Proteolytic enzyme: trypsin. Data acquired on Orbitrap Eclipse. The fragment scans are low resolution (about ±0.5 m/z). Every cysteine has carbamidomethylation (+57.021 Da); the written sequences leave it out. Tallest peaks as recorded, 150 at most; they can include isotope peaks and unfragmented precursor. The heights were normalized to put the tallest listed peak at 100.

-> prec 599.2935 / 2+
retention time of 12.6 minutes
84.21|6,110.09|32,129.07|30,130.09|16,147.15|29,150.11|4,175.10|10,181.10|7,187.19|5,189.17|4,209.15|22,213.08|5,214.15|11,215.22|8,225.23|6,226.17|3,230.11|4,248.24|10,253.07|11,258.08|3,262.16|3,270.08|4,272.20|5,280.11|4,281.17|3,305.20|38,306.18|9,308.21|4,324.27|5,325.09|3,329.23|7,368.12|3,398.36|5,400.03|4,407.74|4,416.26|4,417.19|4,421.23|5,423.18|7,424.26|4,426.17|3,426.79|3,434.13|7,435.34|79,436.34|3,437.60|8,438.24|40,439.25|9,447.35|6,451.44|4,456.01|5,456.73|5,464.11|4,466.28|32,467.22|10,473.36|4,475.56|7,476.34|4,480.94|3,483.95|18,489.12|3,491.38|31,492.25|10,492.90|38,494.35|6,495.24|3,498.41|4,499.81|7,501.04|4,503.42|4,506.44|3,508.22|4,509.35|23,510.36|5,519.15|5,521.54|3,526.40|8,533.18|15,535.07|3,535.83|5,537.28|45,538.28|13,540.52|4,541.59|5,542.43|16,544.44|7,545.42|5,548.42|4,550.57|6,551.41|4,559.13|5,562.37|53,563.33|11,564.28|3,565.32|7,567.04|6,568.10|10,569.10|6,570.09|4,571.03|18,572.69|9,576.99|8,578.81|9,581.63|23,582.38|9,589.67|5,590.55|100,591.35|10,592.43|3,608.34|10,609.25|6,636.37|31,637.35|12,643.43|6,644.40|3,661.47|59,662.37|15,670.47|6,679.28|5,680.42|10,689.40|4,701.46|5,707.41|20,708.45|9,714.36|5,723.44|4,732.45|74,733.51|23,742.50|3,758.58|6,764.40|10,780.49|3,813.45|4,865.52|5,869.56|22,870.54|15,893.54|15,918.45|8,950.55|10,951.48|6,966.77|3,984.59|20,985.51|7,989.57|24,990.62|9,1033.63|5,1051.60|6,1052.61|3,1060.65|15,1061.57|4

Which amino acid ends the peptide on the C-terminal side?
Lysine, i.e. K.

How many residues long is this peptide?
Peptide length = 13 residues.

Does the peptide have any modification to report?
No, none to report.

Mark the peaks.
147.15 → y1
248.24 → y2
305.20 → y3
491.38 → y5
562.37 → y6
661.47 → y7
732.45 → y8
869.56 → y9
435.34 → y9(2+)
984.59 → y10
492.90 → y10(2+)
542.43 → y11(2+)
571.03 → y12(2+)
214.15 → b3
329.23 → b4
466.28 → b5
537.28 → b6
636.37 → b7
707.41 → b8
764.40 → b9
893.54 → b10
950.55 → b11
1051.60 → b12
129.07 → y1-H2O
416.26 → y4-H2O
643.43 → y7-H2O
689.40 → b8-H2O
1033.63 → b12-H2O
509.35 → a6
608.34 → a7
590.55 → prec-H2O(2+)
110.09 → immonium H
467.22 → b5+i
492.25 → y5+i
538.28 → b6+i
563.33 → y6+i
637.35 → b7+i
662.37 → y7+i
708.45 → b8+i
733.51 → y8+i
870.54 → y9+i
951.48 → b11+i
985.51 → y10+i
1052.61 → b12+i

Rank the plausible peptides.
GGVDHAVAGEGTK
How sure: highly likely, 90%
Runners-up: none

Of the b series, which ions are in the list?
b3, b4, b5, b6, b7, b8, b9, b10, b11 and b12.

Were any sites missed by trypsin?
None present.

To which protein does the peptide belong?
Uncharacterized protein (TGME49_284620, S8FB83), residues 1154 to 1166.

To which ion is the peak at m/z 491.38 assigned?
The identity of the m/z 491.38 peak is y5: the last 5 residues (GEGTK), charge 1+.